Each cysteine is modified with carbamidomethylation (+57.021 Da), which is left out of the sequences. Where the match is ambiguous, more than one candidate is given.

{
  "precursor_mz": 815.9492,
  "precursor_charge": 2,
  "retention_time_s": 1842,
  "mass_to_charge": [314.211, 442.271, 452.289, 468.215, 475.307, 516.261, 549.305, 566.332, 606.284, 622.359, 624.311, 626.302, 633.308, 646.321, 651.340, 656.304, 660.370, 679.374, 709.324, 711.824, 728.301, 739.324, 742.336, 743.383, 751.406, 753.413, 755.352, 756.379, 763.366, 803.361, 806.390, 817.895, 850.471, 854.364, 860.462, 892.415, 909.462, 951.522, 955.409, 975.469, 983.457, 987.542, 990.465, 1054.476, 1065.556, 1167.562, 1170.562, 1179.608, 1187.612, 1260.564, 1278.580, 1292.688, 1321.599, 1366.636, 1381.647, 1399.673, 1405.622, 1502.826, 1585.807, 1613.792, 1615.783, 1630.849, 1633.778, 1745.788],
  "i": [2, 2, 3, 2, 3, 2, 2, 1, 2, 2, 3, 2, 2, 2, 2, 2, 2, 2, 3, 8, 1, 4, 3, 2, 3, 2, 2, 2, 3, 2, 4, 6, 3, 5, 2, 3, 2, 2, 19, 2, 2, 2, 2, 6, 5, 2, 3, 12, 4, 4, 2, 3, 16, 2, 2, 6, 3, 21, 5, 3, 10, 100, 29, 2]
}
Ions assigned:
452.289 b5
549.305 b6-NH3
566.332 b6
622.359 y5
751.406 y6
850.471 y7
951.522 y8
1065.556 y9
1179.608 y10
1292.688 y11
1502.826 y13
Likeliest peptide: AGPILNNTVEFTNIK, 99%
PTMs: none; Precursor error: +6.9 ppm; Cleavages seen: 8 of 14; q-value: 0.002; Neutral mass: 1629.884 Da; Order not fixed by the main ion series: A1-G2, P3-I4, F11-K15

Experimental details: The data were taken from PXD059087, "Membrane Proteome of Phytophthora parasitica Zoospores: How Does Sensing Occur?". Organism(s): Phytophthora nicotianae. Experimental condition: material: zoospore flagella membrane fraction; time: zoospore stage; medium: V8 liquid medium, then 2% water agar for 7 days, zoospores released in water; extract: membrane-enriched (Mem-PER), SDS-PAGE gel band in-gel tryptic digest. Peptides were generated by digestion with trypsin. MS used: timsTOF Pro.